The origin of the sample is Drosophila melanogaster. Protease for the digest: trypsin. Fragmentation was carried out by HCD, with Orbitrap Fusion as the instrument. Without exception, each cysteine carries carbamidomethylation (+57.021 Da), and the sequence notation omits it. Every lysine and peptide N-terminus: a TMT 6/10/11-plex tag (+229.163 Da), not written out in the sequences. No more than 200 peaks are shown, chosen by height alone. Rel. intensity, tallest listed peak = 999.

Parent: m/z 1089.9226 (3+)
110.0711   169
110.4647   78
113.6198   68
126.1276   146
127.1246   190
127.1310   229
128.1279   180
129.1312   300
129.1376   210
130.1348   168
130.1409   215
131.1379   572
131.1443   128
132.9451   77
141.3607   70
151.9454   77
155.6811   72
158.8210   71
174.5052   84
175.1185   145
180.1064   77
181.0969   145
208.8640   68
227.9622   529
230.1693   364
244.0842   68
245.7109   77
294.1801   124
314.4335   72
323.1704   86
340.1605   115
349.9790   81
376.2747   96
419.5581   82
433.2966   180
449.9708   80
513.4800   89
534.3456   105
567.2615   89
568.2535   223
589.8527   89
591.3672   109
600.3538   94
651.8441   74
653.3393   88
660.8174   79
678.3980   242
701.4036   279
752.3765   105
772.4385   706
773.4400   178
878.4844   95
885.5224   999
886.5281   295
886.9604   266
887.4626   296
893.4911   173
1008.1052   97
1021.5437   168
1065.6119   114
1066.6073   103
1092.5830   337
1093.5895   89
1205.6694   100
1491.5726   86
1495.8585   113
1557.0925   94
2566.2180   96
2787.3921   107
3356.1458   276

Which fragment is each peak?
* 126.1276 = reporter ion
* 127.1246 = reporter ion
* 127.1310 = reporter ion
* 128.1279 = reporter ion
* 129.1312 = reporter ion
* 129.1376 = reporter ion
* 130.1348 = reporter ion
* 130.1409 = reporter ion
* 131.1379 = reporter ion
* 131.1443 = reporter ion
* 230.1693 = whole tag
* 323.1704 = PPQ internal
* 340.1605 = PQN internal
* 376.2747 = y1+
* 433.2966 = y2+
* 534.3456 = y3+
* 568.2535 = PPQNM internal
* 591.3672 = y4+
* 600.3538 = b3+
* 678.3980 = y5+
* 701.4036 = b4+
* 772.4385 = b5+
* 773.4400 = b5+ M+1
* 885.5224 = b6+
* 886.5281 = b6+ M+1
* 886.9604 = y15++
* 887.4626 = y15++ M+1
* 893.4911 = y7+
* 1021.5437 = y8+
* 1065.6119 = b8-H2O+
* 1066.6073 = b8-H2O+ M+1
* 1092.5830 = y9+
* 1093.5895 = y9+ M+1
* 1205.6694 = y10+
* 1495.8585 = b12+

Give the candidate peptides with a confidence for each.
  IQETALPTLLADPPQNMIAQSQSGTGK	99%

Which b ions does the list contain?
b3, b4, b5, b6 and b12.